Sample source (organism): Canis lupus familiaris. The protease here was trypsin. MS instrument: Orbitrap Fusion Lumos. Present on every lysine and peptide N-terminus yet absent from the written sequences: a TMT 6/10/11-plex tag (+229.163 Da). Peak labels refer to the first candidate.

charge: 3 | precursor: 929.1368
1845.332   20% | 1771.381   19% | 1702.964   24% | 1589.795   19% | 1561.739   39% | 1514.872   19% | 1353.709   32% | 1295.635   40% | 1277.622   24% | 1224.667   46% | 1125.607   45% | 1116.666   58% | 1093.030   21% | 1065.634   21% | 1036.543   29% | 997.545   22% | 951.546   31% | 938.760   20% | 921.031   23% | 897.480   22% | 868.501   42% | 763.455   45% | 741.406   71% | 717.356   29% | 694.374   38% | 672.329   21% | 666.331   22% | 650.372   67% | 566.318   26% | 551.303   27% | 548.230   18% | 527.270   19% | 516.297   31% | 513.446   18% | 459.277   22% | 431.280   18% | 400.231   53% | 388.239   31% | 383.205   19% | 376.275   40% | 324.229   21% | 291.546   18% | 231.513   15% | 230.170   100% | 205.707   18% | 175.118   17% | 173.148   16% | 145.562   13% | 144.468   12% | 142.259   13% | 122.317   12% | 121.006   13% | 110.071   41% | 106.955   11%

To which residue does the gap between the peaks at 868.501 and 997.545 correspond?
They sit 129.044 apart, and that matches glutamate (E) (residue mass 129.043).

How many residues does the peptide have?
A total of 24 residues.

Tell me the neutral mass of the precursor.
Evaluating 3 × (m/z − 1.00728) gives 2784.389 Da.

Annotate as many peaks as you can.
mz,ion
110.071,imm H
175.118,y1+
230.170,cleaved tag
383.205,y4-NH3+
400.231,y4+
551.303,b3+
650.372,b4+
763.455,b5+
868.501,y8+
997.545,y9+
1036.543,b8+
1125.607,y10+
1224.667,y11+
1277.622,b22++
1295.635,b11+
1353.709,y12+
1561.739,b13+

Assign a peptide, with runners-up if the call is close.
{"GYTVLGSEDGSHEVQEVQQLPAGR": "confident, 98%"}

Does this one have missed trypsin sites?
Zero missed sites.

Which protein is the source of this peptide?
Fatty acid synthase (A0A8C0RN63), residues 664 to 687; it is shared, with other genes numbering 3.

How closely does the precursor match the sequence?
theoretical_mz=929.1367; error=+0.2 ppm.

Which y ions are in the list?
y1, y4, y8, y9, y10, y11 and y12.